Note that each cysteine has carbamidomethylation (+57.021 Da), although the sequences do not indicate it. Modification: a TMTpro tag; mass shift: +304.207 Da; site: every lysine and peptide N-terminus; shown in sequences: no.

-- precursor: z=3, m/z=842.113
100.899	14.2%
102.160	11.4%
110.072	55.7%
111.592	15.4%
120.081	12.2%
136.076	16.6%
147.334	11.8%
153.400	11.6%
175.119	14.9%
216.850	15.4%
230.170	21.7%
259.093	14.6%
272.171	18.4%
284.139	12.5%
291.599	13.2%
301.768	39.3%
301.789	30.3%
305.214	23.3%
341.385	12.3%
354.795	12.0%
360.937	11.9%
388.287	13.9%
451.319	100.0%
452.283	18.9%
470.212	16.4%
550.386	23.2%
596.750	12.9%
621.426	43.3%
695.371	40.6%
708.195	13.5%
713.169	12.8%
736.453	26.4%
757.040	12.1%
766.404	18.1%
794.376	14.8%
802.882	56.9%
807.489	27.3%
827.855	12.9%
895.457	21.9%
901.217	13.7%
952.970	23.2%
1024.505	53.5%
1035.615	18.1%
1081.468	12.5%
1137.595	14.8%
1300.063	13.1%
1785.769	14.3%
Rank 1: FQDAEELQSHDLADAVK - 0.99
Mods: only the fixed ones
Formula: C98[13C]14H176N24[15N]4O37
Calculated mass: 2523.3102 Da
Intensity explained: 56%
Neutral mass: 2523.317 Da
Explained peaks:
100.899	14.2% "unknown"
102.160	11.4% "unknown"
110.072	55.7% "immonium H"
111.592	15.4% "unknown"
120.081	12.2% "immonium F"
136.076	16.6% "unknown"
147.334	11.8% "unknown"
153.400	11.6% "unknown"
175.119	14.9% "unknown"
216.850	15.4% "unknown"
230.170	21.7% "unknown"
259.093	14.6% "internal EE"
272.171	18.4% "unknown"
284.139	12.5% "unknown"
291.599	13.2% "unknown"
301.768	39.3% "unknown"
301.789	30.3% "unknown"
305.214	23.3% "intact tag"
341.385	12.3% "unknown"
354.795	12.0% "unknown"
360.937	11.9% "unknown"
388.287	13.9% "unknown"
451.319	100.0% "y1"
452.283	18.9% "b1"
470.212	16.4% "unknown"
550.386	23.2% "y2"
596.750	12.9% "unknown"
621.426	43.3% "y3"
695.371	40.6% "b3"
708.195	13.5% "unknown"
713.169	12.8% "unknown"
736.453	26.4% "y4"
757.040	12.1% "unknown"
766.404	18.1% "b4"
794.376	14.8% "b11-NH3²⁺"
802.882	56.9% "b11²⁺"
807.489	27.3% "y5"
827.855	12.9% "unknown"
895.457	21.9% "b5"
901.217	13.7% "unknown"
952.970	23.2% "unknown"
1024.505	53.5% "b6"
1035.615	18.1% "y7"
1081.468	12.5% "unknown"
1137.595	14.8% "b7"
1300.063	13.1% "unknown"
1785.769	14.3% "unknown"

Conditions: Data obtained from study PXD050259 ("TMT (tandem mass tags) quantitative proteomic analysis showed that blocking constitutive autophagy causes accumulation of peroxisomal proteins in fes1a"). Sample source (organism): Arabidopsis thaliana. Experimental condition: material: seedlings; medium: MS solid medium. The digestion used trypsin. The instrument was Q Exactive HF, and the fragmentation method was HCD.